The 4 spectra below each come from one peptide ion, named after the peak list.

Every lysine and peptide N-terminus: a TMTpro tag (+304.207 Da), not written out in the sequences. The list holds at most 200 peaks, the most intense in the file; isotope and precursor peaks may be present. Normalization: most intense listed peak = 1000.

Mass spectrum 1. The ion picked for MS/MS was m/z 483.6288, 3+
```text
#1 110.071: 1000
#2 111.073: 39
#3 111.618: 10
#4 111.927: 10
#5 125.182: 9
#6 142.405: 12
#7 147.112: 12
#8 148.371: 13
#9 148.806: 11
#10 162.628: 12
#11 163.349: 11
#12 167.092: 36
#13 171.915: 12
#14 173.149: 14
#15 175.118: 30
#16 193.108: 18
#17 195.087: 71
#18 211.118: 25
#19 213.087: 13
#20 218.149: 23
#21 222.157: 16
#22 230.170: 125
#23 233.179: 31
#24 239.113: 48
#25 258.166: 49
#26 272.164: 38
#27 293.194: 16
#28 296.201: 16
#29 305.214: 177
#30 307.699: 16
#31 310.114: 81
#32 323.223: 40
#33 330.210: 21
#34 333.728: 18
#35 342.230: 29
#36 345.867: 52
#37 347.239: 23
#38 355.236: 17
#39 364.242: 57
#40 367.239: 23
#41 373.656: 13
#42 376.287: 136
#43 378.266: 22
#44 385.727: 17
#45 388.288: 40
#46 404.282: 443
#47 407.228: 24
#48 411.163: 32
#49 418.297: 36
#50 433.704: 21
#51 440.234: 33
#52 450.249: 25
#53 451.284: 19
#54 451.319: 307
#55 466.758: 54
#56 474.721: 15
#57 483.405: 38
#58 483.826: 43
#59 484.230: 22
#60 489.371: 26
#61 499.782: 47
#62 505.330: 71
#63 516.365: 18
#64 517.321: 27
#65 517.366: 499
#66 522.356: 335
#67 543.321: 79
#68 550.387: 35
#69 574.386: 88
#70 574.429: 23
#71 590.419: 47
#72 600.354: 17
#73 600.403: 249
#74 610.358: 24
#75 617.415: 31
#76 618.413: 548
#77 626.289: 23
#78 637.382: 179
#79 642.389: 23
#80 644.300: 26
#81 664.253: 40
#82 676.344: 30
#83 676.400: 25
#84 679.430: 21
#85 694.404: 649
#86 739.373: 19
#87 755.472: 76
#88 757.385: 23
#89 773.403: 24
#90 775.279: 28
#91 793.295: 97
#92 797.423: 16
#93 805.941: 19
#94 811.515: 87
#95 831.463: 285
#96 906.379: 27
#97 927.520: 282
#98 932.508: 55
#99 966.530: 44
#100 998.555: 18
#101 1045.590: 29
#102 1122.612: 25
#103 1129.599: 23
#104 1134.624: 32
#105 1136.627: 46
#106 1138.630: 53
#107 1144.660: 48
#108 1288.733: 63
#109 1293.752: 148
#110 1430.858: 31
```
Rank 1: VITHGDAK - 99%
Bond coverage: 7 of 7
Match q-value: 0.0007
Matched peaks:
110.071 → immonium H
111.073 → immonium H 13C
167.092 → internal HG-CO
195.087 → internal HG
211.118 → internal TH-CO
239.113 → internal TH
305.214 → tag ion
310.114 → internal HGD
376.287 → a1
404.282 → b1
407.228 → y5-H2O^2
411.163 → internal THGD
451.319 → y1
466.758 → y6^2
489.371 → a2
499.782 → b7^2
505.330 → y2-NH3
517.366 → b2
522.356 → y2
590.419 → a3
600.403 → b3-H2O
618.413 → b3
637.382 → y3
694.404 → y4
755.472 → b4
831.463 → y5
927.520 → b6
932.508 → y6
998.555 → b7
1045.590 → y7

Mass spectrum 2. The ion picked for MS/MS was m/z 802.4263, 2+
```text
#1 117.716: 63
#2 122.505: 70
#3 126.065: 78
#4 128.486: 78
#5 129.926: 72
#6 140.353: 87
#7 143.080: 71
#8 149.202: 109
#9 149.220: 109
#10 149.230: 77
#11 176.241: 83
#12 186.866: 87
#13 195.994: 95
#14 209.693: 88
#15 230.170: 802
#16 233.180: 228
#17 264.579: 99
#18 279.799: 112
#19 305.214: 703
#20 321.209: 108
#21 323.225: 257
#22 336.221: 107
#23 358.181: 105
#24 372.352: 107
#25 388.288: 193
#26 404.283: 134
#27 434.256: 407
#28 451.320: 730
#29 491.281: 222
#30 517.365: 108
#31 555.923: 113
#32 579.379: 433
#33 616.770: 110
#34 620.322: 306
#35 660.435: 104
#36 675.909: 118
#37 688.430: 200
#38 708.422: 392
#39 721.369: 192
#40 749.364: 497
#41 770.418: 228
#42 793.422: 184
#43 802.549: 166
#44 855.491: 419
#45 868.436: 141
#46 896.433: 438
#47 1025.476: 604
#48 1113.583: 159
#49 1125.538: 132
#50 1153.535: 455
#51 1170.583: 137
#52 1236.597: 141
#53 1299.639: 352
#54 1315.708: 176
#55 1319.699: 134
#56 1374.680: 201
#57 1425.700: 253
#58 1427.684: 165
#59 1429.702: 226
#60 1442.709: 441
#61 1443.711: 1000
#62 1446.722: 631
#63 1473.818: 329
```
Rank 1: Q[Deamidated]GEEFEQK - 99%
Bond coverage: 7 of 7
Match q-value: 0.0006
Source protein: Adenylate kinase isoenzyme 1 (Ak1, Q9R0Y5)
Matched peaks:
305.214 → tag ion
434.256 → b1
451.320 → y1
491.281 → b2
579.379 → y2
620.322 → b3
708.422 → y3
721.369 → a4
749.364 → b4
793.422 → precursor-H2O^2
855.491 → y4
868.436 → a5
896.433 → b5
1025.476 → b6
1113.583 → y6
1125.538 → a7
1153.535 → b7

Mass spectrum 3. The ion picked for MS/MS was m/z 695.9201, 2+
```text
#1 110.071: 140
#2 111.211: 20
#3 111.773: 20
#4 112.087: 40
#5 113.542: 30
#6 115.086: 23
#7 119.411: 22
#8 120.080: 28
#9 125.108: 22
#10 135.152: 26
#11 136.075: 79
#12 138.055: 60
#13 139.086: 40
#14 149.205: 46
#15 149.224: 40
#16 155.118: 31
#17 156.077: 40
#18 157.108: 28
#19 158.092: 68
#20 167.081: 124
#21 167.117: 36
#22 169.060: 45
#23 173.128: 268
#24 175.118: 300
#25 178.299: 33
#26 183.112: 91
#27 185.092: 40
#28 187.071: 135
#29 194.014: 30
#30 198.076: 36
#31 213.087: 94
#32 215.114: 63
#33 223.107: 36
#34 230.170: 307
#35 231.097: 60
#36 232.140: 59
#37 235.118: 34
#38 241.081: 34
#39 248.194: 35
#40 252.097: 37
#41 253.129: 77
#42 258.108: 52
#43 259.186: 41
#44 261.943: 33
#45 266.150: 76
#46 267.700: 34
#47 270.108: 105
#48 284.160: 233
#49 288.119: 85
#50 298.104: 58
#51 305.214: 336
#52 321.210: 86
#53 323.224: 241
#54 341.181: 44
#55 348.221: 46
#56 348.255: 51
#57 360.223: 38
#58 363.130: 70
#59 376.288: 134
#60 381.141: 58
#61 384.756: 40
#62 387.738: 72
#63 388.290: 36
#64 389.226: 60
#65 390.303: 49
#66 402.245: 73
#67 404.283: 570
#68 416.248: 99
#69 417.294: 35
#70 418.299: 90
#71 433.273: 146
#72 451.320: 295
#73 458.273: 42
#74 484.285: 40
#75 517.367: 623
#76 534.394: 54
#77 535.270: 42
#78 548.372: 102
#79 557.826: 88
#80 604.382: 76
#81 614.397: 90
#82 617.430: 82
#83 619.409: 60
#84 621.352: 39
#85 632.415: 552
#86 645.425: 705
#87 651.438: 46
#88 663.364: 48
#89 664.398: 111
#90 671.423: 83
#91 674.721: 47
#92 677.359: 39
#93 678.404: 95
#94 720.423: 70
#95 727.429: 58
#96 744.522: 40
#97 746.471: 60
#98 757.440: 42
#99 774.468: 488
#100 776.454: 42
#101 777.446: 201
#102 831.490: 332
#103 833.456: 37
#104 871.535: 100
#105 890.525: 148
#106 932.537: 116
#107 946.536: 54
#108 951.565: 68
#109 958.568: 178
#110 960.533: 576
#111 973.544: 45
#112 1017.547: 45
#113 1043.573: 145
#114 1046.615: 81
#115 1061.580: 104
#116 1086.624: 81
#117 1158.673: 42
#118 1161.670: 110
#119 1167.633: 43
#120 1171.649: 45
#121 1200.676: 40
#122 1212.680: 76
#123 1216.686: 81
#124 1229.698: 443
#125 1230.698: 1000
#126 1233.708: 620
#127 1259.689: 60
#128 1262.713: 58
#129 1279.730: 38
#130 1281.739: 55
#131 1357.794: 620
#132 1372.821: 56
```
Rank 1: QSTVGIVGLGR - 90%
Bond coverage: 10 of 10
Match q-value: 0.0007
Source protein: Glyoxylate reductase/hydroxypyruvate reductase (Grhpr, Q91Z53)
Matched peaks:
112.087 → immonium R-NH3
135.152 → tag reporter
157.108 → y1-H2O
158.092 → y1-NH3
175.118 → y1
215.114 → y2-NH3
232.140 → y2
305.214 → tag ion
402.245 → y4
433.273 → b1
484.285 → y5-NH3
614.397 → y6
621.352 → b3
671.423 → y7
720.423 → b4
777.446 → b5
871.535 → y9
890.525 → b6
958.568 → y10
1046.615 → b8

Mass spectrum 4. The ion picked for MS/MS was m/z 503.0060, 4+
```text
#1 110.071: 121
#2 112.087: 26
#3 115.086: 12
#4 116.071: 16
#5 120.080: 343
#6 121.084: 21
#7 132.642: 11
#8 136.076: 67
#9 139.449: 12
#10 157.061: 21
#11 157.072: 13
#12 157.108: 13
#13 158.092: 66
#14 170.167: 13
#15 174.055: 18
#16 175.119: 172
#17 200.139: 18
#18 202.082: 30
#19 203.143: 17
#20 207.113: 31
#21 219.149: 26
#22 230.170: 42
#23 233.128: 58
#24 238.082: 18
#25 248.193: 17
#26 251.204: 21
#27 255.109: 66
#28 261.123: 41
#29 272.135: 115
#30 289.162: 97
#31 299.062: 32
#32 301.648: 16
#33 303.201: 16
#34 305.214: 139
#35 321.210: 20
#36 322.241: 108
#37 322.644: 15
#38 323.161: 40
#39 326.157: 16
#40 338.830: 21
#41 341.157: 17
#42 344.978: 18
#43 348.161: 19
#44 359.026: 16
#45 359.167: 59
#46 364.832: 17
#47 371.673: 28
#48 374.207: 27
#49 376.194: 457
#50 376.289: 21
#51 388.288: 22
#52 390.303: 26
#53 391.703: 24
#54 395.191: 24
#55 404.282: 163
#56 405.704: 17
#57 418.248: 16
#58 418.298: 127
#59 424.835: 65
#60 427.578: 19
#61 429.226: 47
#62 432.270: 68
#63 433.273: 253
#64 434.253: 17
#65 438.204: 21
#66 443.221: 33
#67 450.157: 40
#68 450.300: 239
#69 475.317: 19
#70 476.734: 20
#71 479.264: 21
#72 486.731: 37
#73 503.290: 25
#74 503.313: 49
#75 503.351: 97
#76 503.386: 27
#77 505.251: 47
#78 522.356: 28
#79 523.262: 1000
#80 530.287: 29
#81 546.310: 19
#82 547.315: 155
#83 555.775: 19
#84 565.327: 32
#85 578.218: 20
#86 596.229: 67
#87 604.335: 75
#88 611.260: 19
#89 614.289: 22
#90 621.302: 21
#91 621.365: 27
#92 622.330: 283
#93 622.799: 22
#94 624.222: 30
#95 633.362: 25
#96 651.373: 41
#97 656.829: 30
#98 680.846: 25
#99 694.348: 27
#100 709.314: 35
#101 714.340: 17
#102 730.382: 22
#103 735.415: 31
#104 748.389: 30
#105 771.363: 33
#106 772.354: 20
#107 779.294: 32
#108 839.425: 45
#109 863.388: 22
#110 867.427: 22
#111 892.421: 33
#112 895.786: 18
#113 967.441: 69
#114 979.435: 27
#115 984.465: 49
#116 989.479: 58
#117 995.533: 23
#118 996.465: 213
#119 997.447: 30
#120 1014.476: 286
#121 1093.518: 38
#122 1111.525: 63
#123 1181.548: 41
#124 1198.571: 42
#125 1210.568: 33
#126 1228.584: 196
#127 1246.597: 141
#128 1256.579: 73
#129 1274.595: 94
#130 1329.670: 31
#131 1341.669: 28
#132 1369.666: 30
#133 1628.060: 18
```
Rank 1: QNSNIEPYLVFSNR plus an aluminium ion in place of three protons (+23.958 Da), site not determined - 90%
Source protein: Low-density lipoprotein receptor-related protein 2 (Lrp2, A2ARV4)
Matched peaks:
112.087 → immonium R-NH3
120.080 → immonium F
121.084 → immonium F 13C
136.076 → immonium Y
157.108 → y1-H2O
158.092 → y1-NH3
175.119 → y1
202.082 → internal NS
233.128 → internal PY-CO
261.123 → internal PY
272.135 → y2-NH3
289.162 → y2
305.214 → tag ion
359.167 → y3-NH3
374.207 → internal PYL
376.194 → y3
433.273 → b1
505.251 → y4-H2O
523.262 → y4
530.287 → b2-NH3
547.315 → b2
622.330 → y5
622.799 → y10-NH3^2
730.382 → b4-H2O
735.415 → y6
748.389 → b4
995.533 → y8
996.465 → b6-H2O
997.447 → b6-NH3
1014.476 → b6
1093.518 → b7-H2O
1111.525 → b7
1246.597 → a8
1256.579 → b8-H2O
1274.595 → b8
1369.666 → b9-H2O

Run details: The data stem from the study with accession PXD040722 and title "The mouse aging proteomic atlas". The biological source of the sample is Mus musculus. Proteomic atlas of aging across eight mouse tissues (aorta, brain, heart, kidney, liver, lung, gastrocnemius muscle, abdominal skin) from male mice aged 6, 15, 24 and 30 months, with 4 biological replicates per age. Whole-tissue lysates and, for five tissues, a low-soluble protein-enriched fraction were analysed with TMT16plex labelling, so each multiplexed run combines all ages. Cleavage enzyme: trypsin. Spectra were acquired on Orbitrap Fusion Lumos.